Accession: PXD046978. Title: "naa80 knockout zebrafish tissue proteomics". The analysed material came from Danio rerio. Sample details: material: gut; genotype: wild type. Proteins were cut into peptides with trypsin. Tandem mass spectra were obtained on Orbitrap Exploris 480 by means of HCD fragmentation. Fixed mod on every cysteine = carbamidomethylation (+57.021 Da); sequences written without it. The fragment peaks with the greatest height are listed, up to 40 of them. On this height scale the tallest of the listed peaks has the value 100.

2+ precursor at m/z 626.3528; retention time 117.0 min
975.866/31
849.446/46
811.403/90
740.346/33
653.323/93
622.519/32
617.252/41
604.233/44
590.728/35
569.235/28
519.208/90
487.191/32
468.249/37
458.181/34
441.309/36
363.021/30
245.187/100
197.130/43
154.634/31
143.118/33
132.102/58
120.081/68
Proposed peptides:
- SAPLEQNAPVIL	85%
PTMs: none
Calculated mass: 1250.6871 Da
Mass error: +3.2 ppm
Matched intensity: 33%
Bond coverage: 4 of 11
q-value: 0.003
Taxon: Danio rerio
Precursor neutral mass: 1250.691 Da
Specificity: one end was not made by the enzyme
Order taken from the database: S1-N7, P9-V10
Matched peaks: 245.187 -> y2, 811.403 -> b8, 132.102 -> y1, 468.249 -> internal PLEQ, 441.309 -> y4, 740.346 -> b7